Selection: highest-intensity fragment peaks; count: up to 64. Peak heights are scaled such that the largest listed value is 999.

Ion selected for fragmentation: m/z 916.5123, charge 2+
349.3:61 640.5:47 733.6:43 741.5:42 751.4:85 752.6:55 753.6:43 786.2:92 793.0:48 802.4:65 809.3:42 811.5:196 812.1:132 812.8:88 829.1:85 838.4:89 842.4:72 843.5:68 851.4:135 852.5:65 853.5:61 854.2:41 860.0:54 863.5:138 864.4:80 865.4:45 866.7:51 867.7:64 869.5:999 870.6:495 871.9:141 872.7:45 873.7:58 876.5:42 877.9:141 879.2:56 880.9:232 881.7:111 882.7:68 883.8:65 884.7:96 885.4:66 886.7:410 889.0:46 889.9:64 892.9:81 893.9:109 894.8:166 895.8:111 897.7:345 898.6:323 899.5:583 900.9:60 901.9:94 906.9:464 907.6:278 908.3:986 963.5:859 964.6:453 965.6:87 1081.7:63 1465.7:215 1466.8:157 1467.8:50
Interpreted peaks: 640.5 -> y5, 741.5 -> y6, 869.5 -> y7, 1081.7 -> y9, 1465.7 -> y13, 811.5 -> y14++, 860.0 -> y15++, 751.4 -> b7, 963.5 -> b9, 786.2 -> b14++, 349.3 -> b3-H2O, 907.6 -> p-H2O++, 908.3 -> p-NH3++, 870.6 -> y7 isotope, 964.6 -> b9 isotope, 1466.8 -> y13 isotope
Candidates, best first:
* LPRPSSLPDKTQLHSR: almost certain
Theoretical neutral mass: 1831.0064 Da | Precursor error: +2.0 ppm | Intensity explained: 47% | Bond coverage: 8 of 15 | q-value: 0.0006 | Protein: Fermitin family homolog 3 (Fermt3, Q8K1B8) | Location: 213-228 | Taxon: Mus musculus | Precursor neutral mass: 1831.010 Da

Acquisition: Sample species: Mus musculus. The sample: run type: fraction series; material: bone marrow-derived macrophage conditioned medium; medium: serum-free medium; time: 24 hours culture; extract: SDS-PAGE gel slices, in-gel trypsin digest. The digest was prepared with trypsin. MS used: LTQ Orbitrap. Expect fragment mass errors of up to 0.5 m/z.